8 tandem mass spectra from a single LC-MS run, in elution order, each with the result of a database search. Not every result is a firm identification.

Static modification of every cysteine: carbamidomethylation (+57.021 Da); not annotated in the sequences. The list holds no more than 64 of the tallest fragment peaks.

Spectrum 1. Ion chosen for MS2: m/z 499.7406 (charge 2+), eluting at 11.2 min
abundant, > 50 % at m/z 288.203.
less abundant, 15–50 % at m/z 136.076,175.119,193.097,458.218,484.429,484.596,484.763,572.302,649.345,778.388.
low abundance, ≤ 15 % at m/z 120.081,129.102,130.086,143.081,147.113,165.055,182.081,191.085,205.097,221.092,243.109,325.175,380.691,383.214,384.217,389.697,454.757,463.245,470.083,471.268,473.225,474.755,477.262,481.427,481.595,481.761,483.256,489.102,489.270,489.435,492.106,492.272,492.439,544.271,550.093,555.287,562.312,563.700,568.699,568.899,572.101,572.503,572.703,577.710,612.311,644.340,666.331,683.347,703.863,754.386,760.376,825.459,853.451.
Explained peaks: 136.08: immonium Y | 175.12: y1+ | 193.10: a2+ | 221.09: b2+ | 325.18: y5++ | 380.69: y6-H2O++ | 389.70: y6++ | 463.25: y3+ | 562.31: y4+ | 649.35: y5+ | 760.38: y6-H2O+ | 778.39: y6+
Peptide: GYESVCKR
Assignment confidence: high

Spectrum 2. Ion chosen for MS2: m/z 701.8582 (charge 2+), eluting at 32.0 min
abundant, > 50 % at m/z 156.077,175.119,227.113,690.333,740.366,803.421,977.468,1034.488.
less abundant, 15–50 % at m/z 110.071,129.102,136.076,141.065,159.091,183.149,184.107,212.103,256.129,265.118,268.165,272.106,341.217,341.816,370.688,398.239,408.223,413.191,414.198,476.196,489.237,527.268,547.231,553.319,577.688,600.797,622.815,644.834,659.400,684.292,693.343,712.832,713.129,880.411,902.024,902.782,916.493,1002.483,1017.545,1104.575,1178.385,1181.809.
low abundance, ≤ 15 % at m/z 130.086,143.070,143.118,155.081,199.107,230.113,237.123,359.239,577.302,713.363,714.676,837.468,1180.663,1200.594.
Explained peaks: 110.07: immonium H | 136.08: immonium Y | 175.12: y1+ | 184.11: a2+ | 212.10: b2+ | 527.27: y4+ | 644.83: y11++ | 690.33: y5+ | 693.34: p-NH3++ | 803.42: y6+ | 916.49: y7+ | 1017.55: y8+ | 1104.58: y9+
Peptide: NPSSTIIYSQHR
Assignment confidence: high

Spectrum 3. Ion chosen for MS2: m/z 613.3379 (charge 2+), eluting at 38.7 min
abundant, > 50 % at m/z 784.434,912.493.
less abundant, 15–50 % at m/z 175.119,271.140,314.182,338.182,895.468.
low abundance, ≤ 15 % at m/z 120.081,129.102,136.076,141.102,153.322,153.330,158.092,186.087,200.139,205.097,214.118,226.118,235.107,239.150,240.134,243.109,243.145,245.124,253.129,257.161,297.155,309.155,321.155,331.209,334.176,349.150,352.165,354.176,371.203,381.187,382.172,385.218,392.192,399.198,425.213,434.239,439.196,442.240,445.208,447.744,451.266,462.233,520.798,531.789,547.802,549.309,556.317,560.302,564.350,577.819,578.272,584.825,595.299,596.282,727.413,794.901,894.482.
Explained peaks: 136.08: immonium Y | 158.09: y1-NH3+ | 175.12: y1+ | 186.09: QG internal | 297.16: b2-NH3+ | 314.18: b2+ | 321.16: y2-NH3+ | 334.18: GYL internal | 338.18: y2+ | 349.15: QGY internal | 371.20: K[+114.0429]Q internal | 425.21: b3-NH3+ | 434.24: y3-NH3+ | 442.24: b3+ | 451.27: y3+ | 462.23: QGYL internal | 564.35: y4+ | 577.82: y8++ | 727.41: y5+ | 784.43: y6+ | 895.47: y7-NH3+ | 912.49: y7+
Peptide: AK[+114.0429]QGYLIYR
Assignment confidence: high

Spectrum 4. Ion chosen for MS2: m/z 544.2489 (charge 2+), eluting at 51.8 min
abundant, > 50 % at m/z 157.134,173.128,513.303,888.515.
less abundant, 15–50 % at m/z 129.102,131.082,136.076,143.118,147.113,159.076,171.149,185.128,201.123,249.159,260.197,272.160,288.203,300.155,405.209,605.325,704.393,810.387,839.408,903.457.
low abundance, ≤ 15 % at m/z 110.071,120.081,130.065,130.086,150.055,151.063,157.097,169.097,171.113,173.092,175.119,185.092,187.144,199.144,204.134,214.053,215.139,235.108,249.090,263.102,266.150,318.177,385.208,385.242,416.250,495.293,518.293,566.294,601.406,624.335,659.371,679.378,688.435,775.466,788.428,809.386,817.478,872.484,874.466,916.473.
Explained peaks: 136.08: immonium Y | 175.12: y1+ | 185.09: b2-CH4SO+ | 249.09: b2+ | 288.20: y2+ | 566.29: y4+ | 679.38: y5+ | 839.41: y6+
Peptide: TM[+15.9949]CLYDIR
Assignment confidence: fairly high
Further peaks fit a co-eluting peptide: TVALVSISGNK, 2+, precursor 544.82. Ions: 147.11: y1+ | 201.12: b2+ | 272.16: b3+ | 318.18: y3+ | 385.24: b4+ | 405.21: y4+ | 518.29: y5+ | 605.33: y6+ | 704.39: y7+ | 817.48: y8+ | 888.52: y9+

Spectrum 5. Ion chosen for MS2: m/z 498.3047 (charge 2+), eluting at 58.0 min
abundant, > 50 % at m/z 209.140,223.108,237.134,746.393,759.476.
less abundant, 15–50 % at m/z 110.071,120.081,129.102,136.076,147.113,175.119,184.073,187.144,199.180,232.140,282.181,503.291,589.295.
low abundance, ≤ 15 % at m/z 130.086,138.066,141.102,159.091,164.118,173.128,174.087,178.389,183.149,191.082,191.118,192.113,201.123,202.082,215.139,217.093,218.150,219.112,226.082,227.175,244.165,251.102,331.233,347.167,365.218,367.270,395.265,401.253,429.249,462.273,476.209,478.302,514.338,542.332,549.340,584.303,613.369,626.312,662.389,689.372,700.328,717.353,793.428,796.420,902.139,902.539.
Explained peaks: 110.07: immonium H | 120.08: immonium F | 129.10: y1-H2O+ | 130.09: y1-NH3+ | 147.11: y1+ | 201.12: y2-NH3+ | 209.14: a2+ | 218.15: y2+ | 237.13: b2+ | 282.18: PIA internal | 365.22: y3+ | 395.27: PIAI internal | 478.30: y4+ | 542.33: PIAIF internal | 549.34: y5+ | 613.37: PIAIFA internal | 759.48: y7+
Peptide: HVPIAIFAK
Assignment confidence: high

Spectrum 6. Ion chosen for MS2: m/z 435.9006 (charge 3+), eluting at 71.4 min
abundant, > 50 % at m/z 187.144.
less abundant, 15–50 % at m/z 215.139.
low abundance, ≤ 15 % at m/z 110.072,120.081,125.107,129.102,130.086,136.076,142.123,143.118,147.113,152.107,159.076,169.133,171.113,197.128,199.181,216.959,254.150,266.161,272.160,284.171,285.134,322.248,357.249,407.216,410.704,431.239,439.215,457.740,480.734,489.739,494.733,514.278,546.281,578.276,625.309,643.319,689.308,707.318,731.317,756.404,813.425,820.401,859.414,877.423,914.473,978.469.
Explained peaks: 110.07: immonium H | 120.08: immonium F | 129.10: y1-H2O+ | 130.09: y1-NH3+ | 143.12: GI-CO internal | 147.11: y1+ | 159.08: TG internal | 171.11: GI internal | 187.14: a2+ | 197.13: b2-H2O+ | 215.14: b2+ | 254.15: LTG-H2O internal | 266.16: y2-H2O+ | 272.16: LTG internal | 284.17: y2+ | 285.13: FH internal | 407.22: y7-CH4SO++ | 410.70: y6++ | 431.24: y3+ | 439.22: y7++ | 457.74: y8-CH4SO++ | 480.73: y8-H2O++ | 489.74: y8++ | 514.28: y4-CH4SO+ | 546.28: y9++ | 578.28: y4+ | 643.32: y5-CH4SO+ | 689.31: y5-H2O+ | 707.32: y5+ | 756.40: y6-CH4SO+ | 813.43: y7-CH4SO+ | 820.40: y6+ | 859.41: y7-H2O+ | 877.42: y7+ | 914.47: y8-CH4SO+ | 978.47: y8+
Peptide: TILTGIEM[+15.9949]FHK
Assignment confidence: high

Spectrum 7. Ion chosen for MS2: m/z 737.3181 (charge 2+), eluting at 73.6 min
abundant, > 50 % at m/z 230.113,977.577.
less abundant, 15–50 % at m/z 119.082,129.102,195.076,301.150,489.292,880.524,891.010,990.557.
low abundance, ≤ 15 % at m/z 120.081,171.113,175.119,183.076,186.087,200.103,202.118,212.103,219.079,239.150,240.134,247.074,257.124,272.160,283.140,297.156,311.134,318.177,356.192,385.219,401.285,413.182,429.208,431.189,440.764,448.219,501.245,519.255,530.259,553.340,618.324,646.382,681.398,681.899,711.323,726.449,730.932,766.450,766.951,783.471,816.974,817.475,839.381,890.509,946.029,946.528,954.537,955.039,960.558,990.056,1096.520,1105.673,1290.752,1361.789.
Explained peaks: 175.12: y1+ | 219.08: a2+ | 247.07: b2+ | 711.32: y5+ | 839.38: y6+ | 1096.52: y9+
Peptide: DMMGSLQMQYNR
Assignment confidence: fairly high
Further peaks fit a co-eluting peptide: TQAQFTAVAGQKPPGPVEIIR, 3+, precursor 736.74. Ions: 230.11: b2+ | 301.15: b3+ | 401.29: y3+ | 429.21: b4+ | 726.45: y6+ | 783.47: y7+ | 880.52: y8+ | 977.58: y9+ | 1105.67: y10+ | 1290.75: y12+ | 1361.79: y13+

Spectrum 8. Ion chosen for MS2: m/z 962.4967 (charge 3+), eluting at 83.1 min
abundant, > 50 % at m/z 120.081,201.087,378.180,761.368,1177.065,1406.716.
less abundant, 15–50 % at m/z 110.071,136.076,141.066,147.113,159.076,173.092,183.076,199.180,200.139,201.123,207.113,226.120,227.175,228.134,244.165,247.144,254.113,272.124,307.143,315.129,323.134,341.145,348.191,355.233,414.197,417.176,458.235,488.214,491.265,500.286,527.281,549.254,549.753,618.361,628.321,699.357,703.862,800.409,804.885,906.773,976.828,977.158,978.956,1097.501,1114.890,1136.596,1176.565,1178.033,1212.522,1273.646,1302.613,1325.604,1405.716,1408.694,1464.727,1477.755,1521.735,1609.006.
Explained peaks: 120.08: immonium F | 136.08: immonium Y | 147.11: y1+ | 199.18: a2+ | 227.18: b2+ | 355.23: b3+ | 618.36: y5+ | 1136.60: y11+
Peptide: LLQM[+15.9949]AGIADVYTQSK[+114.0429]GSTATTPNFLK
Assignment confidence: low

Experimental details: Sample: Phaffia rhodozyma. Experimental condition: strain: CBS 6938; material: cells; time: 12 h culture; extract: K-ε-GG ubiquitin remnant peptide enrichment. Digestion: trypsin. Fragmentation by HCD; spectra measured on Q Exactive HF-X.